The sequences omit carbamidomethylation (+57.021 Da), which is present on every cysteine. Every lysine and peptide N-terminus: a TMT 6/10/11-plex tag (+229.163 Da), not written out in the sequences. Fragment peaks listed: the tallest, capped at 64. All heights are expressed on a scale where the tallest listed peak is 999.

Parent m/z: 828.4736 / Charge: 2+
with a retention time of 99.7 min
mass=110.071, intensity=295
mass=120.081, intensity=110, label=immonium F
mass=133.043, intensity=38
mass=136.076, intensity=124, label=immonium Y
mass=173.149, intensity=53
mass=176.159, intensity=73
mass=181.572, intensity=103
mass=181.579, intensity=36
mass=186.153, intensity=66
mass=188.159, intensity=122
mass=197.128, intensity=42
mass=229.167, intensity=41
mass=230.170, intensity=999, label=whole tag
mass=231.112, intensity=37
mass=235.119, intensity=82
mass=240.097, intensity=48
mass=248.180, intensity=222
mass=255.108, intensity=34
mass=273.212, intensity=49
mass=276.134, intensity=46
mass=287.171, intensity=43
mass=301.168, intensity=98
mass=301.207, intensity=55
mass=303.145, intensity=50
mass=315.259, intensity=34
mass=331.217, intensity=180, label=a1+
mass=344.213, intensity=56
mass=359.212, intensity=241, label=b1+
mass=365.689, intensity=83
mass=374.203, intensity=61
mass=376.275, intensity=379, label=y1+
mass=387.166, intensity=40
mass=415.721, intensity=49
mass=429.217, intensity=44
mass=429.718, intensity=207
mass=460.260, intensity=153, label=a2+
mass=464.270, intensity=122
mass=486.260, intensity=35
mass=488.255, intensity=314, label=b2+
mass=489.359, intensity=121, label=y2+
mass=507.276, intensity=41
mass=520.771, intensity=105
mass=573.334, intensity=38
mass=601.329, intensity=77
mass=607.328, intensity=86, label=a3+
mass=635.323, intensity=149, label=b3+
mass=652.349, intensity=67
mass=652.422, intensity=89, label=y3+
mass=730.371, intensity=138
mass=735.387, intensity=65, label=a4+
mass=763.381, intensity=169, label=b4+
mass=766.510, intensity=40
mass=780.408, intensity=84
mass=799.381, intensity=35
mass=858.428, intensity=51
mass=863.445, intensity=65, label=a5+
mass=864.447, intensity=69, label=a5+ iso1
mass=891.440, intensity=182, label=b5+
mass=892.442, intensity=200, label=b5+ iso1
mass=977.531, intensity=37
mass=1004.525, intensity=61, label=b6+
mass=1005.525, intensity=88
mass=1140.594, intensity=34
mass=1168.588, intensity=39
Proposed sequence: EEFQQLYIK (high)
Elemental formula: C72[13C]8H124N14[15N]2O21
Precursor mass error: -0.6 ppm
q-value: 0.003
Source protein: Hippocalcin-like protein 4 (Hpcal4, Q8BGZ1)
Location: 46-54
Peptide ends: one end was not made by the enzyme

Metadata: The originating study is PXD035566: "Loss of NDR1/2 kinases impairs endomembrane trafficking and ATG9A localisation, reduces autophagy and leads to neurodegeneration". organism=Mus musculus. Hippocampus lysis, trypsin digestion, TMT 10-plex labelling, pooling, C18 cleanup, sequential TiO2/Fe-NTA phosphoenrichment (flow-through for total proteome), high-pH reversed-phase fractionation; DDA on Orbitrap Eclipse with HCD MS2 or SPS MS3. The sample: strain: C57BL/6J background; material: hippocampus; time: postnatal day 20; extract: total proteome (phospho-enrichment flow-through), high-pH reversed-phase fraction; tmt mix: 5 control and 5 Ndr1/2 double knockout hippocampi; fraction: high-pH fraction 4. The digest was prepared with trypsin. Note that the data were acquired on Orbitrap Eclipse with HCD fragmentation.